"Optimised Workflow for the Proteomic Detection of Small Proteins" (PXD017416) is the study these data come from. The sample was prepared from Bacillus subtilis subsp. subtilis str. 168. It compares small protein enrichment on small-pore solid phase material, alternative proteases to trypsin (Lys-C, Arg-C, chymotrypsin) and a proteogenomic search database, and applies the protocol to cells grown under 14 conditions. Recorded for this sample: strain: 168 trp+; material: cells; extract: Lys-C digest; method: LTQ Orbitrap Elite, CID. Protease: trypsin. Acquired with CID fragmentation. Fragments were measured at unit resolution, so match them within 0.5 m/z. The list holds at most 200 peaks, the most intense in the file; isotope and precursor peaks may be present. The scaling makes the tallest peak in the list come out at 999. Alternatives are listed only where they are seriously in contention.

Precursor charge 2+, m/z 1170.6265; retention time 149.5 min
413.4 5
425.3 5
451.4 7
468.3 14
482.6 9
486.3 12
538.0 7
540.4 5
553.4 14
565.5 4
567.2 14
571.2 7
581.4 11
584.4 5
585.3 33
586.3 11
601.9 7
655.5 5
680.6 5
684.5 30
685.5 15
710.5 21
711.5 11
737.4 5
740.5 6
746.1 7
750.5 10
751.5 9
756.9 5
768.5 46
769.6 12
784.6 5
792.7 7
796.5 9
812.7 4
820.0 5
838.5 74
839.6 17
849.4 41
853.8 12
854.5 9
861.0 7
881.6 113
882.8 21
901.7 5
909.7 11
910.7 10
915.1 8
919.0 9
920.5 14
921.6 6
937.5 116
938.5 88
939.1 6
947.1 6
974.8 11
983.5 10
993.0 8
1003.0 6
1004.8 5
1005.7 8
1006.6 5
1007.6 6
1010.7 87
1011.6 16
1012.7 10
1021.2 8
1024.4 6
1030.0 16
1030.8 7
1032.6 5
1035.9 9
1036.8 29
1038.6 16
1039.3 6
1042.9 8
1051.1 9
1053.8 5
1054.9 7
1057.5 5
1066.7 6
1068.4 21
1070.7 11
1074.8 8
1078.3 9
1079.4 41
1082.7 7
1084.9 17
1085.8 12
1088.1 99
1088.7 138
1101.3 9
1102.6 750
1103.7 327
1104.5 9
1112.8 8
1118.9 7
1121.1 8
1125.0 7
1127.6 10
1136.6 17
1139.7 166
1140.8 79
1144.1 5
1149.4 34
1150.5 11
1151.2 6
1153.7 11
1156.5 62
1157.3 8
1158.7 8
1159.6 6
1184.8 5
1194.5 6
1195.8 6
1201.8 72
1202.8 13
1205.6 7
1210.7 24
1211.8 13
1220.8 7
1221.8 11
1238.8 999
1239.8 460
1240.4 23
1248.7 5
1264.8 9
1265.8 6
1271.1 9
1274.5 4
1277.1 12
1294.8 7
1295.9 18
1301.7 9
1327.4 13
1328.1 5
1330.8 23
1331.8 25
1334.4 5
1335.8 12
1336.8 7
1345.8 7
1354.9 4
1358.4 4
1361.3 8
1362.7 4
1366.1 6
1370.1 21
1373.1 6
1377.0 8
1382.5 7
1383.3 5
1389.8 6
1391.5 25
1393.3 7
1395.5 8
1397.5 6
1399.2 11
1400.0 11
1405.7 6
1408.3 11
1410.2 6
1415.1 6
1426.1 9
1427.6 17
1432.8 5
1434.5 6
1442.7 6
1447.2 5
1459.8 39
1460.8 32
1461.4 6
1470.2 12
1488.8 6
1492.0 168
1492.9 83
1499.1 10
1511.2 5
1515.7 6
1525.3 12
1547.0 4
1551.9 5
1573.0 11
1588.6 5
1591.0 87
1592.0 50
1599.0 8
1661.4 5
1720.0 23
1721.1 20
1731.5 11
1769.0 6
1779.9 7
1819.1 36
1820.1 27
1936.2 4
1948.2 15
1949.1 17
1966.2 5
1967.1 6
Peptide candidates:
- [Carbamidomethyl]-AGIERALLEEVPGVVEVEQVF	moderate, 65%
Annotation: b(7) (768.5), b(7) isotope (769.6), y(7) (849.4), b(8) (881.6), b(8) isotope (882.8), b(9) (1010.7), b(9) isotope (1011.6), b(20)^2+ (1088.1), y(10) (1102.6), y(10) isotope (1103.7), b(10) (1139.7), b(10) isotope (1140.8), y(11) (1201.8), y(11) isotope (1202.8), a(11) (1210.7), b(11) (1238.8), b(11) isotope (1239.8), y(12) (1330.8), y(13) (1459.8), y(13) isotope (1460.8), b(14) (1492.0), b(14) isotope (1492.9), b(15) (1591.0), b(15) isotope (1592.0), b(16) (1720.0), b(16) isotope (1721.1), b(17) (1819.1), b(17) isotope (1820.1)